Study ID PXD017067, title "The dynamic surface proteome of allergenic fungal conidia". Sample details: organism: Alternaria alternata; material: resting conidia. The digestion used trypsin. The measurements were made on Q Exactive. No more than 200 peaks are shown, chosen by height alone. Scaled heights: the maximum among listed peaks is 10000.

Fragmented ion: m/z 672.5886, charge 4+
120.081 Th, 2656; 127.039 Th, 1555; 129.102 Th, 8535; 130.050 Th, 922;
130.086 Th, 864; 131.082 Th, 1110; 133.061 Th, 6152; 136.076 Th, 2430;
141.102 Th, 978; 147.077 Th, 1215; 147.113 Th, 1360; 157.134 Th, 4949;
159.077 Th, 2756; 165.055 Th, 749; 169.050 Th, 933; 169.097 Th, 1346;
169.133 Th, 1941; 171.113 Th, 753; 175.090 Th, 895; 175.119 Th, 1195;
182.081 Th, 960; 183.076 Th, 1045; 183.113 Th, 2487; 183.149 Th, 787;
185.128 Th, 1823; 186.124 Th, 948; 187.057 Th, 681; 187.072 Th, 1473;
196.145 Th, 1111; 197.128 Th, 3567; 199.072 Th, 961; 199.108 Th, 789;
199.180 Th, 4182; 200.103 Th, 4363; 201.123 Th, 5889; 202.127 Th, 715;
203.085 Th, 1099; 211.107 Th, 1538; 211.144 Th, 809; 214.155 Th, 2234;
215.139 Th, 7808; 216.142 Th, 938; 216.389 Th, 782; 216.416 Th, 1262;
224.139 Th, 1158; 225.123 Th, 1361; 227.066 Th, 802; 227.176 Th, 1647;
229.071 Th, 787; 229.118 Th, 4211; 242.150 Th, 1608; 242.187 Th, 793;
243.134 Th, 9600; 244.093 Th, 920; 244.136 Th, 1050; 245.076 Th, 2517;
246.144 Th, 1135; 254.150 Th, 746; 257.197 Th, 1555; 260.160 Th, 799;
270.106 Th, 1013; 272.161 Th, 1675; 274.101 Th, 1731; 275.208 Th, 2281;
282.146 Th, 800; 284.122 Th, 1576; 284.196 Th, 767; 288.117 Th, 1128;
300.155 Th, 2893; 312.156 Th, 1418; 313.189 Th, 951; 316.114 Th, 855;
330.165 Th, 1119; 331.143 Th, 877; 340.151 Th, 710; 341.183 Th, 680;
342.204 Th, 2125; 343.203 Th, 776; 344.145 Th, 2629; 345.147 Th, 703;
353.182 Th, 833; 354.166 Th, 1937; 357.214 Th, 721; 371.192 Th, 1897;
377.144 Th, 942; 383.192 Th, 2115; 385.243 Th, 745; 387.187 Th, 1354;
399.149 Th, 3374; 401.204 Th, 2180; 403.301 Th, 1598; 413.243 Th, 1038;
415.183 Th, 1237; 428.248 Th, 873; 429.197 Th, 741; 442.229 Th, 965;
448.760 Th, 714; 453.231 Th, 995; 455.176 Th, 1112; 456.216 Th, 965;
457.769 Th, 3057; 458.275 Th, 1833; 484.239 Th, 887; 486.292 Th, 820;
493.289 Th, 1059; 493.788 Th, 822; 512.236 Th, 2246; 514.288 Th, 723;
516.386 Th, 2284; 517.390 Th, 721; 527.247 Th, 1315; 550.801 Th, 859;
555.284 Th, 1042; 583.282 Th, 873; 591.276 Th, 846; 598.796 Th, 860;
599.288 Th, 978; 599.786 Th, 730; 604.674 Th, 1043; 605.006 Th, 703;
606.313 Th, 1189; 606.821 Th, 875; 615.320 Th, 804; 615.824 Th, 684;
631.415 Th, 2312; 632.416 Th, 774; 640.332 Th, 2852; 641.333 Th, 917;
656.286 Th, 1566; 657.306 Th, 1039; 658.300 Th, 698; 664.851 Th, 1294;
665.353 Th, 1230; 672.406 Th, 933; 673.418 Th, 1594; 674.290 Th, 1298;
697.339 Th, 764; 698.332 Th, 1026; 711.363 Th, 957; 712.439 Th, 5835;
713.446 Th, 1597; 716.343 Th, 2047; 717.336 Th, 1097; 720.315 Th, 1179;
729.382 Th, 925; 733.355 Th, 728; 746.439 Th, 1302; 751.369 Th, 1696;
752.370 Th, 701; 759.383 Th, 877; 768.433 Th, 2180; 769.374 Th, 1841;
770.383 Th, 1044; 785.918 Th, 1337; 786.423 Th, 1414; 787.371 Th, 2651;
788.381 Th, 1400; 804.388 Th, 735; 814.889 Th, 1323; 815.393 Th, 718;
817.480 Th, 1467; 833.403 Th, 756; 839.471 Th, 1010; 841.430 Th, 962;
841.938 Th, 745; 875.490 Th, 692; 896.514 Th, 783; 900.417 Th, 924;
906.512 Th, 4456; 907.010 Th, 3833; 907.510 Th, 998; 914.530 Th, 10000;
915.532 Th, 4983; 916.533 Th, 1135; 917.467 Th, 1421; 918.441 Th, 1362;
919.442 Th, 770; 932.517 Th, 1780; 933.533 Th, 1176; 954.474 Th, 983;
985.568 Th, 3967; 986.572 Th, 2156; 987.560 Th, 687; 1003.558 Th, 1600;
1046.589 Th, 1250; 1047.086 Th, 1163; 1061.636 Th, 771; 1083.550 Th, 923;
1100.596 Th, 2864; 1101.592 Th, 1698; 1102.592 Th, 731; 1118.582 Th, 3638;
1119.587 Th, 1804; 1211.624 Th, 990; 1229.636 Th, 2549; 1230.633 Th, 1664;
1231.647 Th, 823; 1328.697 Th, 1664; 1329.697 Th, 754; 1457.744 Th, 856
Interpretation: IESALSDAMAQLEVEDAPADDLKKK
Certainty: firm, 99%
Modifications: none
Formula: C114H191N29O43S
Monoisotopic mass: 2686.3371 Da
Matched intensity: 46%
Cleavages seen: 19 of 24
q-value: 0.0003
Stretches of unproven order: I1-E2, S6-D7, A8-Q11
Identified fragments: y(1)-H2O+ at 129.102, y(1)-NH3+ at 130.086, y(1)+ at 147.113, y(5)+++ at 211.144, a(2)+ at 215.139, a(2)+ isotope at 216.142, b(2)-H2O+ at 225.123, b(2)+ at 243.134, b(2)+ isotope at 244.136, SAL-H2O internal at 254.150, y(2)-H2O+ at 257.197, ESA-H2O internal at 270.106, SAL internal at 272.161, SDA internal at 274.101, y(2)+ at 275.208, DAP internal at 284.122, ESA internal at 288.117, b(3)-H2O+ at 312.156, AQL internal at 313.189, EDA internal at 316.114, b(3)+ at 330.165, MAQ internal at 331.143, LEV internal at 342.204, VED internal at 344.145, VED internal isotope at 345.147, QLE-H2O internal at 353.182, DLK internal at 357.214, QLE internal at 371.192, b(4)-H2O+ at 383.192, ALSD internal at 387.187, PADD internal at 399.149, b(4)+ at 401.204, y(3)+ at 403.301, VEDA internal at 415.183, AQLE internal at 442.229, y(8)-H2O++ at 448.760, y(8)++ at 457.769, y(8)++ isotope at 458.275, a(5)+ at 486.292, y(9)++ at 493.289, y(9)++ isotope at 493.788, PADDL internal at 512.236, b(5)+ at 514.288, y(4)+ at 516.386, y(4)+ isotope at 517.390, y(10)++ at 550.801, y(11)-H2O++ at 606.313, y(11)++ at 615.320, y(11)++ isotope at 615.824, y(5)+ at 631.415, y(5)+ isotope at 632.416, PADDLK internal at 640.332, PADDLK internal isotope at 641.333, y(12)++ at 664.851, y(12)++ isotope at 665.353, b(7)-H2O+ at 698.332, b(7)+ at 716.343, y(13)++ at 729.382, y(6)+ at 746.439, b(8)-H2O+ at 769.374, b(8)-H2O+ isotope at 770.383, y(14)++ at 785.918, y(14)++ isotope at 786.423, y(7)+ at 817.480, y(15)-NH3++ at 841.430, y(15)-NH3++ isotope at 841.938, y(8)-H2O+ at 896.514, b(9)-H2O+ at 900.417, y(8)+ at 914.530, y(8)+ isotope at 915.532, y(8)+ 2nd isotope at 916.533, y(9)+ at 985.568, y(9)+ isotope at 986.572, y(10)+ at 1100.596, y(10)+ isotope at 1101.592, y(10)+ 2nd isotope at 1102.592, y(11)-H2O+ at 1211.624, y(11)+ at 1229.636, y(11)+ isotope at 1230.633, y(11)+ 2nd isotope at 1231.647, y(12)+ at 1328.697, y(12)+ isotope at 1329.697, y(13)+ at 1457.744